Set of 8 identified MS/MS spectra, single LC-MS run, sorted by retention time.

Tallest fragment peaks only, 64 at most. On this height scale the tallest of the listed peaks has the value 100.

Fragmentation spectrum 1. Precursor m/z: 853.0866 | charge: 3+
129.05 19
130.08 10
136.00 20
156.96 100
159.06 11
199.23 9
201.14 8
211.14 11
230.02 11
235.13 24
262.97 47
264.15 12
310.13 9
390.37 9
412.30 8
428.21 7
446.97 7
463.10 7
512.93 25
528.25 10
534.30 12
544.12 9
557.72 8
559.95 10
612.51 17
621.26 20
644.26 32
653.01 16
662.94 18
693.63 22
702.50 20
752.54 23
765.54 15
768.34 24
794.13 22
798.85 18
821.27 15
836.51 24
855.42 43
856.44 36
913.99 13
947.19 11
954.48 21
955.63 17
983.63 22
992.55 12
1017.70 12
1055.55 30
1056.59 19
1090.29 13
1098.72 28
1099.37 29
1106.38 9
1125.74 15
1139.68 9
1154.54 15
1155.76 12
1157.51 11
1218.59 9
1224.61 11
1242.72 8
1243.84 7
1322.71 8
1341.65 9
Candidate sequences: {"DFVPGDHHVNVSVVTVSFSSSQGR": "99%"}
Mass error: +0.9 ppm
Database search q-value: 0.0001
Fragment assignments:
129.05 19 ?
130.08 10 ?
136.00 20 ?
156.96 100 ?
159.06 11 ?
199.23 9 ?
201.14 8 ?
211.14 11 ?
230.02 11 ?
235.13 24 a2
262.97 47 b2
264.15 12 ?
310.13 9 ?
390.37 9 ?
412.30 8 ?
428.21 7 y8²⁺
446.97 7 ?
463.10 7 ?
512.93 25 ?
528.25 10 y10²⁺
534.30 12 y5
544.12 9 ?
557.72 8 ?
559.95 10 b10²⁺
612.51 17 ?
621.26 20 y6
644.26 32 b12-H2O²⁺ or b12-NH3²⁺
653.01 16 b12²⁺
662.94 18 ?
693.63 22 ?
702.50 20 b13²⁺
752.54 23 ?
765.54 15 ?
768.34 24 y7 or b7
794.13 22 ?
798.85 18 ?
821.27 15 ?
836.51 24 ?
855.42 43 y8
856.44 36 ?
913.99 13 ?
947.19 11 ?
954.48 21 y9
955.63 17 y9 13C
983.63 22 ?
992.55 12 ?
1017.70 12 ?
1055.55 30 y10
1056.59 19 y10 13C
1090.29 13 ?
1098.72 28 y21²⁺
1099.37 29 ?
1106.38 9 ?
1125.74 15 ?
1139.68 9 ?
1154.54 15 y11
1155.76 12 ?
1157.51 11 ?
1218.59 9 ?
1224.61 11 ?
1242.72 8 ?
1243.84 7 ?
1322.71 8 y13-H2O
1341.65 9 ?

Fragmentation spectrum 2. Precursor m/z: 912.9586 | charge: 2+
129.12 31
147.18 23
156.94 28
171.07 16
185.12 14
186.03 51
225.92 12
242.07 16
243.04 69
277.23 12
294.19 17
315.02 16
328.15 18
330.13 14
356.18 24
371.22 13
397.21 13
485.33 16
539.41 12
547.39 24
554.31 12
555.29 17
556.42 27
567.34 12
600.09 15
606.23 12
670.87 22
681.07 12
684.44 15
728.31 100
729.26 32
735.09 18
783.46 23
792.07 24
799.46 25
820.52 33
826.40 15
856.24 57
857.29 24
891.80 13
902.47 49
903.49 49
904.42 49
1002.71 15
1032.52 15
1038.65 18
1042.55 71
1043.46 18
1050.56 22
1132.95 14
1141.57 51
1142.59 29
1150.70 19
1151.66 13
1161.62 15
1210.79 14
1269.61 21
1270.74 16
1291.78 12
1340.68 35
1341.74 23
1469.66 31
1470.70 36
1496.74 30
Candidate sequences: {"NAGIEAQVWKPSFCFK": "99%"}
Mass error: -0.1 ppm
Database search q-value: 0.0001
Fragment assignments:
129.12 31 y1-H2O
147.18 23 y1
156.94 28 ?
171.07 16 ?
185.12 14 ?
186.03 51 b2
225.92 12 ?
242.07 16 ?
243.04 69 b3
277.23 12 y2-NH3
294.19 17 y2
315.02 16 ?
328.15 18 a4
330.13 14 ?
356.18 24 b4
371.22 13 ?
397.21 13 y3
485.33 16 b5
539.41 12 ?
547.39 24 ?
554.31 12 ?
555.29 17 ?
556.42 27 ?
567.34 12 ?
600.09 15 ?
606.23 12 ?
670.87 22 y11²⁺
681.07 12 ?
684.44 15 b7
728.31 100 y6
729.26 32 y6 13C
735.09 18 ?
783.46 23 b8
792.07 24 y13²⁺
799.46 25 ?
820.52 33 y14²⁺
826.40 15 ?
856.24 57 y15²⁺ or y7
857.29 24 ?
891.80 13 ?
902.47 49 ?
903.49 49 ?
904.42 49 parent-H2O²⁺
1002.71 15 ?
1032.52 15 ?
1038.65 18 ?
1042.55 71 y8
1043.46 18 y8 13C
1050.56 22 ?
1132.95 14 ?
1141.57 51 y9
1142.59 29 y9 13C
1150.70 19 ?
1151.66 13 ?
1161.62 15 ?
1210.79 14 ?
1269.61 21 y10
1270.74 16 y10 13C
1291.78 12 ?
1340.68 35 y11
1341.74 23 y11 13C
1469.66 31 y12
1470.70 36 ?
1496.74 30 ?

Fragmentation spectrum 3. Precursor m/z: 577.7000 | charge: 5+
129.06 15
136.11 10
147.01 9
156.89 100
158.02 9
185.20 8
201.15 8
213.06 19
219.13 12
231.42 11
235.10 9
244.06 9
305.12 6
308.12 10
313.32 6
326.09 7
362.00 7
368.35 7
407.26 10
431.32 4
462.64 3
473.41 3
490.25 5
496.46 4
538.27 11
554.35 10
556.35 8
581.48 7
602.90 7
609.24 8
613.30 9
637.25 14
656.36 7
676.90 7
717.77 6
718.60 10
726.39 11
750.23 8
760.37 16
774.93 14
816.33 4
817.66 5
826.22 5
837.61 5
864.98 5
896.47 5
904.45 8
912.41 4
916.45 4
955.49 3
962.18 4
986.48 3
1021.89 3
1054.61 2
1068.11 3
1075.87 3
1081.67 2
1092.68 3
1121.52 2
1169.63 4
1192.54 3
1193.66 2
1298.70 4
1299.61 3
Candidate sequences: {"GLHVMVPDIVQM(ox)HIETLEAVHRESK": "95%"}
Mass error: -3.4 ppm
Fragment assignments:
129.06 15 y1-H2O
136.11 10 ?
147.01 9 y1
156.89 100 ?
158.02 9 ?
185.20 8 ?
201.15 8 ?
213.06 19 ?
219.13 12 ?
231.42 11 ?
235.10 9 ?
244.06 9 ?
305.12 6 ?
308.12 10 b3
313.32 6 ?
326.09 7 ?
362.00 7 ?
368.35 7 ?
407.26 10 b4
431.32 4 ?
462.64 3 ?
473.41 3 ?
490.25 5 ?
496.46 4 ?
538.27 11 b5
554.35 10 ?
556.35 8 ?
581.48 7 ?
602.90 7 ?
609.24 8 ?
613.30 9 ?
637.25 14 b6
656.36 7 y5
676.90 7 ?
717.77 6 ?
718.60 10 ?
726.39 11 ?
750.23 8 ?
760.37 16 ?
774.93 14 y13²⁺
816.33 4 ?
817.66 5 ?
826.22 5 ?
837.61 5 ?
864.98 5 ?
896.47 5 ?
904.45 8 ?
912.41 4 y15²⁺
916.45 4 ?
955.49 3 y8
962.18 4 y16²⁺
986.48 3 ?
1021.89 3 ?
1054.61 2 ?
1068.11 3 ?
1075.87 3 ?
1081.67 2 ?
1092.68 3 ?
1121.52 2 ?
1169.63 4 y10
1192.54 3 ?
1193.66 2 ?
1298.70 4 y11
1299.61 3 y11 13C

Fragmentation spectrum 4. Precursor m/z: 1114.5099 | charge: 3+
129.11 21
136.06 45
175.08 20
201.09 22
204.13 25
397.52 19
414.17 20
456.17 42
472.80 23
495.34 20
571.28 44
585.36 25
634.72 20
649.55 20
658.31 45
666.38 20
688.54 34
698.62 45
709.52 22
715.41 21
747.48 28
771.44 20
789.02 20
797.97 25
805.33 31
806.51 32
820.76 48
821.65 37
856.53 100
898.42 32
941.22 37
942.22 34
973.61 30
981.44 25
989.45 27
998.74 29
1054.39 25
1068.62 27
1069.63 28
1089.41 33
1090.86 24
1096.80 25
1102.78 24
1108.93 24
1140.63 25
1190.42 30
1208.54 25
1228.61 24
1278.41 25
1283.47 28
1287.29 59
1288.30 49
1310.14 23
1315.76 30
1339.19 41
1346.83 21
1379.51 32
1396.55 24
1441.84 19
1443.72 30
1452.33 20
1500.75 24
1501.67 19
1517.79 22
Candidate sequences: {"(pyro)-QRDHGEVGM(ox)EEEPFALGAEASNFQQEPIAR": "90%"}
Mass error: +0.7 ppm
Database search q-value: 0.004
Fragment assignments:
129.11 21 ?
136.06 45 ?
175.08 20 y1
201.09 22 ?
204.13 25 ?
397.52 19 ?
414.17 20 ?
456.17 42 y4
472.80 23 ?
495.34 20 ?
571.28 44 b15³⁺
585.36 25 y5
634.72 20 b11²⁺
649.55 20 ?
658.31 45 ?
666.38 20 ?
688.54 34 ?
698.62 45 b12²⁺
709.52 22 ?
715.41 21 ?
747.48 28 b13²⁺ or b21³⁺
771.44 20 ?
789.02 20 ?
797.97 25 ?
805.33 31 b7
806.51 32 ?
820.76 48 b14²⁺
821.65 37 ?
856.53 100 b15²⁺
898.42 32 ?
941.22 37 b17²⁺
942.22 34 ?
973.61 30 y18²⁺
981.44 25 a9 or y27-H2O³⁺
989.45 27 ?
998.74 29 ?
1054.39 25 ?
1068.62 27 ?
1069.63 28 ?
1089.41 33 ?
1090.86 24 ?
1096.80 25 ?
1102.78 24 y20²⁺ or y9
1108.93 24 ?
1140.63 25 ?
1190.42 30 ?
1208.54 25 ?
1228.61 24 ?
1278.41 25 ?
1283.47 28 ?
1287.29 59 ?
1288.30 49 ?
1310.14 23 ?
1315.76 30 ?
1339.19 41 ?
1346.83 21 ?
1379.51 32 b25²⁺ or b12-NH3
1396.55 24 b12
1441.84 19 ?
1443.72 30 b26²⁺ or y13-NH3
1452.33 20 ?
1500.75 24 y14-NH3
1501.67 19 y14-NH3 13C
1517.79 22 y14

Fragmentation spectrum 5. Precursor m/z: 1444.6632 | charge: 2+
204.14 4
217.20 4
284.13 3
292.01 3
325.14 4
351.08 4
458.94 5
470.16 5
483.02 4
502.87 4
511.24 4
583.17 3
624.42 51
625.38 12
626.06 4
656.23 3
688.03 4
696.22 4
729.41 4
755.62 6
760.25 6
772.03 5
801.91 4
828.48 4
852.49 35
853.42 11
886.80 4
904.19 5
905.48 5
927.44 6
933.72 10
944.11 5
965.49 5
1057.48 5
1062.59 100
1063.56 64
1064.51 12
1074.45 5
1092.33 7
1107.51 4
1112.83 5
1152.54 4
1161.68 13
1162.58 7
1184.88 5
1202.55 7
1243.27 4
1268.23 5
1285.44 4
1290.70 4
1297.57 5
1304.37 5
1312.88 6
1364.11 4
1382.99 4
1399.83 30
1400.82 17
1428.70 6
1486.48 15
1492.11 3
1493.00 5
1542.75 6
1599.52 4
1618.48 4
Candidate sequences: {"GSWDSQQDGSGYESDGAVPLPMPGPVVR": "90%"}
Mass error: +1.2 ppm
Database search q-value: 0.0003
Fragment assignments:
204.14 4 ?
217.20 4 ?
284.13 3 ?
292.01 3 ?
325.14 4 ?
351.08 4 ?
458.94 5 ?
470.16 5 ?
483.02 4 ?
502.87 4 ?
511.24 4 ?
583.17 3 ?
624.42 51 y6
625.38 12 y6 13C
626.06 4 ?
656.23 3 ?
688.03 4 ?
696.22 4 ?
729.41 4 ?
755.62 6 ?
760.25 6 ?
772.03 5 ?
801.91 4 ?
828.48 4 ?
852.49 35 y8
853.42 11 y8 13C
886.80 4 ?
904.19 5 ?
905.48 5 ?
927.44 6 ?
933.72 10 ?
944.11 5 ?
965.49 5 y9
1057.48 5 ?
1062.59 100 y10
1063.56 64 y10 13C
1064.51 12 ?
1074.45 5 ?
1092.33 7 ?
1107.51 4 ?
1112.83 5 ?
1152.54 4 ?
1161.68 13 y11
1162.58 7 y11 13C
1184.88 5 ?
1202.55 7 ?
1243.27 4 ?
1268.23 5 ?
1285.44 4 ?
1290.70 4 ?
1297.57 5 ?
1304.37 5 ?
1312.88 6 ?
1364.11 4 ?
1382.99 4 ?
1399.83 30 ?
1400.82 17 ?
1428.70 6 ?
1486.48 15 ?
1492.11 3 ?
1493.00 5 ?
1542.75 6 ?
1599.52 4 b15
1618.48 4 ?

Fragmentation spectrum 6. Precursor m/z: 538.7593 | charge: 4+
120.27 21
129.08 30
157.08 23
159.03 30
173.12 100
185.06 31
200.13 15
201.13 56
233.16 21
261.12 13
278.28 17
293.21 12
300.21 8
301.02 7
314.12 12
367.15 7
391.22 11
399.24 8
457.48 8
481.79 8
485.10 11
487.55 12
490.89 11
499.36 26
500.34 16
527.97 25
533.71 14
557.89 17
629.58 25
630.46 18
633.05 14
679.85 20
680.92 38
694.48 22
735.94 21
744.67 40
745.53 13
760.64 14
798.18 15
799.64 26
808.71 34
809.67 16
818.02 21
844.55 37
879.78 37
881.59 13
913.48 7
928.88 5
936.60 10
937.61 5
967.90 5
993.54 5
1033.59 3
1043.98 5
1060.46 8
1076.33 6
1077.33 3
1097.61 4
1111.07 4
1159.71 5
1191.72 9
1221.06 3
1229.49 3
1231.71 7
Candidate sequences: {"LFEQDAEKMFDWITHNK": "99%"}
Mass error: -0.7 ppm
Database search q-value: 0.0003
Fragment assignments:
120.27 21 imm(F)
129.08 30 y1-H2O
157.08 23 ?
159.03 30 imm(W)
173.12 100 ?
185.06 31 ?
200.13 15 ?
201.13 56 ?
233.16 21 a2
261.12 13 y2 or b2
278.28 17 ?
293.21 12 ?
300.21 8 ?
301.02 7 ?
314.12 12 ?
367.15 7 ?
391.22 11 ?
399.24 8 ?
457.48 8 y7²⁺
481.79 8 ?
485.10 11 ?
487.55 12 ?
490.89 11 ?
499.36 26 y4
500.34 16 ?
527.97 25 ?
533.71 14 ?
557.89 17 ?
629.58 25 ?
630.46 18 ?
633.05 14 b5
679.85 20 ?
680.92 38 ?
694.48 22 ?
735.94 21 ?
744.67 40 ?
745.53 13 ?
760.64 14 y12²⁺
798.18 15 y6
799.64 26 ?
808.71 34 ?
809.67 16 ?
818.02 21 y13²⁺
844.55 37 ?
879.78 37 ?
881.59 13 ?
913.48 7 y7
928.88 5 ?
936.60 10 ?
937.61 5 ?
967.90 5 ?
993.54 5 ?
1033.59 3 ?
1043.98 5 ?
1060.46 8 y8
1076.33 6 ?
1077.33 3 ?
1097.61 4 ?
1111.07 4 ?
1159.71 5 ?
1191.72 9 y9
1221.06 3 ?
1229.49 3 ?
1231.71 7 ?

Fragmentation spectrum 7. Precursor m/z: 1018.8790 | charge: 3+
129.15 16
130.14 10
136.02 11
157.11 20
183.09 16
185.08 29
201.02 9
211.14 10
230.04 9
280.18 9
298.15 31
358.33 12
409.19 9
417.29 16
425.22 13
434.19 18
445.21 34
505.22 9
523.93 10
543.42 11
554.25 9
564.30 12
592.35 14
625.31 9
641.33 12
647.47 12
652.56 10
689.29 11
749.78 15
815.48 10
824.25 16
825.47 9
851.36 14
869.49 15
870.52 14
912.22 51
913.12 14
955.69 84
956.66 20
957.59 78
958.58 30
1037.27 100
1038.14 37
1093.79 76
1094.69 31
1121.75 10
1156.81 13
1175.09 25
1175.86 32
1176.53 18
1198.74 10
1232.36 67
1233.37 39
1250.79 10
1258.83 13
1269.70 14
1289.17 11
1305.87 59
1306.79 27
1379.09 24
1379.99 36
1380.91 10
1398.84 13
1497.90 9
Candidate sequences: {"SPIFFNYLYSPVEVEALKPNVNVSSLK": "99%"}
Mass error: +1.2 ppm
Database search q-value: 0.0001
Fragment assignments:
129.15 16 y1-H2O
130.14 10 ?
136.02 11 imm(Y)
157.11 20 a2
183.09 16 ?
185.08 29 b2
201.02 9 ?
211.14 10 ?
230.04 9 ?
280.18 9 b3-H2O
298.15 31 b3
358.33 12 ?
409.19 9 ?
417.29 16 y4-NH3 or a4
425.22 13 ?
434.19 18 y4
445.21 34 b4
505.22 9 ?
523.93 10 ?
543.42 11 ?
554.25 9 ?
564.30 12 a5
592.35 14 b5
625.31 9 ?
641.33 12 ?
647.47 12 y6
652.56 10 ?
689.29 11 b6-NH3
749.78 15 y14²⁺
815.48 10 ?
824.25 16 ?
825.47 9 ?
851.36 14 b7-H2O
869.49 15 b7
870.52 14 ?
912.22 51 y17²⁺
913.12 14 ?
955.69 84 y18²⁺
956.66 20 ?
957.59 78 y9
958.58 30 y9 13C
1037.27 100 y19²⁺
1038.14 37 ?
1093.79 76 y20²⁺
1094.69 31 ?
1121.75 10 ?
1156.81 13 ?
1175.09 25 y21²⁺
1175.86 32 ?
1176.53 18 ?
1198.74 10 y11
1232.36 67 y22²⁺
1233.37 39 ?
1250.79 10 ?
1258.83 13 ?
1269.70 14 y12
1289.17 11 ?
1305.87 59 y23²⁺
1306.79 27 ?
1379.09 24 y24²⁺
1379.99 36 ?
1380.91 10 ?
1398.84 13 y13
1497.90 9 y14

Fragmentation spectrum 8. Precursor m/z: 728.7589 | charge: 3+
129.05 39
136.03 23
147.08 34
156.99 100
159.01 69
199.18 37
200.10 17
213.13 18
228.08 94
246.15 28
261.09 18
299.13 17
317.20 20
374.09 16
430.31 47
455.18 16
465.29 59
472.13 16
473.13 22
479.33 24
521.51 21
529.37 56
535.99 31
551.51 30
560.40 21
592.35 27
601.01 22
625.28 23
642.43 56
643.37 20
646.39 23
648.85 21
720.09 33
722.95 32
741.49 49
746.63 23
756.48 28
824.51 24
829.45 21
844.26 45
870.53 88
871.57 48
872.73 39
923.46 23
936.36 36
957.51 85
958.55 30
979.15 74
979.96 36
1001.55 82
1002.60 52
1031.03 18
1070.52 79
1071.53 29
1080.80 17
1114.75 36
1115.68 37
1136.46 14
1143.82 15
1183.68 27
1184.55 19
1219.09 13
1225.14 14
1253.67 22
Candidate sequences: {"VQAQSSKDILLMEVLVLAVK": "99%"}
Mass error: -2.3 ppm
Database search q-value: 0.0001
Fragment assignments:
129.05 39 y1-H2O
136.03 23 ?
147.08 34 y1
156.99 100 ?
159.01 69 ?
199.18 37 ?
200.10 17 ?
213.13 18 ?
228.08 94 b2
246.15 28 y2
261.09 18 ?
299.13 17 b3
317.20 20 y3
374.09 16 ?
430.31 47 y4
455.18 16 ?
465.29 59 ?
472.13 16 ?
473.13 22 ?
479.33 24 b9²⁺
521.51 21 ?
529.37 56 y5
535.99 31 b10²⁺
551.51 30 ?
560.40 21 ?
592.35 27 b11²⁺
601.01 22 ?
625.28 23 ?
642.43 56 y6
643.37 20 y6 13C
646.39 23 ?
648.85 21 b12-H2O²⁺
720.09 33 ?
722.95 32 ?
741.49 49 y7
746.63 23 ?
756.48 28 ?
824.51 24 ?
829.45 21 ?
844.26 45 b8
870.53 88 y8
871.57 48 y8 13C
872.73 39 ?
923.46 23 ?
936.36 36 ?
957.51 85 b9
958.55 30 b9 13C
979.15 74 y18²⁺
979.96 36 ?
1001.55 82 y9
1002.60 52 y9 13C
1031.03 18 ?
1070.52 79 b10
1071.53 29 b10 13C
1080.80 17 ?
1114.75 36 y10
1115.68 37 ?
1136.46 14 ?
1143.82 15 ?
1183.68 27 b11
1184.55 19 b11 13C
1219.09 13 ?
1225.14 14 ?
1253.67 22 ?

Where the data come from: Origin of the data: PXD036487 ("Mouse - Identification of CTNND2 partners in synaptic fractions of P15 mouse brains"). The sample originates from Mus musculus. Protease: trypsin. Fragmentation by HCD; spectra measured on Orbitrap Fusion. MS2 resolution: low (0.5 m/z tolerance).